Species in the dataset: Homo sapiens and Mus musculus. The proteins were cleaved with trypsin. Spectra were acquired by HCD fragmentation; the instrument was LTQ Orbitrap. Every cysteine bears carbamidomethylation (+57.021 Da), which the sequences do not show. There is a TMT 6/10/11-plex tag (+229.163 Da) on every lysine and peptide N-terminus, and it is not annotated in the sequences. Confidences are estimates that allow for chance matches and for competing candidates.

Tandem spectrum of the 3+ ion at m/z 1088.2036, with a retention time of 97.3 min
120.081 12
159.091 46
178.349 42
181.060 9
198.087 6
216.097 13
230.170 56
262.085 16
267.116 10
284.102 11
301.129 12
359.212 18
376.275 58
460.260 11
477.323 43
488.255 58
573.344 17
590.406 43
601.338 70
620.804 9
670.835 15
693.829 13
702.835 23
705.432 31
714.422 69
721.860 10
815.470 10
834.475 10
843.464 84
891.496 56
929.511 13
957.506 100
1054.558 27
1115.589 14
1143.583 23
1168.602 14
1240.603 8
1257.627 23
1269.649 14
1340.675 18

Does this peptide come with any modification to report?
Yes, modified as follows: oxidation on M9.

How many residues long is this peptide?
Residue count: 24.

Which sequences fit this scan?
EEILENWNM(ox)FVGSQATNYGEDLTK [99%]

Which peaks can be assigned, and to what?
{"120.081": "immonium F", "159.091": "immonium W", "198.087": "int SQ-18", "216.097": "int SQ", "230.170": "cleaved tag", "262.085": "int NM(ox)", "301.129": "int NW", "359.212": "b1", "376.275": "y1", "460.260": "a2", "477.323": "y2", "488.255": "b2", "573.344": "a3", "590.406": "y3", "601.338": "b3", "705.432": "y4", "714.422": "b4", "815.470": "a5", "834.475": "y5", "843.464": "b5", "891.496": "y6", "929.511": "a6", "957.506": "b6", "1054.558": "y7", "1115.589": "a7", "1143.583": "b7", "1168.602": "y8", "1240.603": "b8-17", "1257.627": "b8", "1269.649": "y9", "1340.675": "y10"}